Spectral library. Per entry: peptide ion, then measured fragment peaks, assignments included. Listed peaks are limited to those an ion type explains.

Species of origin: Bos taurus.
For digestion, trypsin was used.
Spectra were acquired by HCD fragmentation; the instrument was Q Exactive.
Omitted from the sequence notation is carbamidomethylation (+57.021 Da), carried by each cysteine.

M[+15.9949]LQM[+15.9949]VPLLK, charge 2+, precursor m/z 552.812
147.1125 [63] y1
197.1283 [16] b2-64
233.1316 [82] a2
260.1962 [22] y2
261.1257 [25] b2
389.1830 [18] b3
422.7534 [11] y7^2+
470.3333 [100] y4
520.8143 [35] prec-64^2+
569.4009 [18] y5
652.4379 [10] y6-64
716.4414 [32] y6
780.4977 [15] y7-64
827.4645 [19] y7-17
Probability: 99%

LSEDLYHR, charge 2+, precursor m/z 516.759
173.1283 [52] a2
175.1188 [51] y1
183.1126 [13] b2-18
189.0867 [9] internal SE-28
199.0714 [7] internal SE-18
201.1233 [40] b2
217.0822 [15] internal SE
312.1822 [21] y2
332.1079 [13] internal SED
352.1788 [12] y5^2+
407.6940 [20] y6-18^2+
416.7024 [10] y6^2+
445.1904 [7] b4
460.2168 [47] y7^2+
475.2340 [34] y3
507.7525 [8] prec-18^2+
508.2397 [11] prec-17^2+
588.3165 [46] y4
703.3528 [64] y5
814.3858 [9] y6-18
832.3969 [78] y6
901.4163 [12] y7-18
919.4258 [100] y7
Probability: 99%

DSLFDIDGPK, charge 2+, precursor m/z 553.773
147.1128 [16] y1
175.0712 [16] a2
203.0668 [14] b2
244.1657 [8] y2
298.1400 [33] b3-18
301.1868 [27] y3
416.2150 [5] y4
529.2957 [13] y5
644.3245 [47] y6
791.3946 [100] y7
904.4725 [23] y8
Probability: 99%